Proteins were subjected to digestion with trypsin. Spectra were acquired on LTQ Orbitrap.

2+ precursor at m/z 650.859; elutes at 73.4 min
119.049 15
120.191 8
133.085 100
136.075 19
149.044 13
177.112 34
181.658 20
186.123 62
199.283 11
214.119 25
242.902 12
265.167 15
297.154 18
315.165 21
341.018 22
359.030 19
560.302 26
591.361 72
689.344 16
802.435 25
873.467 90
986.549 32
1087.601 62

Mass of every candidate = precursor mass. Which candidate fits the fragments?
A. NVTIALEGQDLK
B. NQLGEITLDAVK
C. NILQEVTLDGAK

Answer: A
Matching b and y ions: 8 for A, 0 for B and 0 for C.

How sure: very strong
Explained peaks: {"a2": 186.123, "b2": 214.119, "b3-H2O": 297.154, "b3": 315.165, "y5": 560.302, "y6": 689.344, "y7": 802.435, "y8": 873.467, "y9": 986.549, "y10": 1087.601}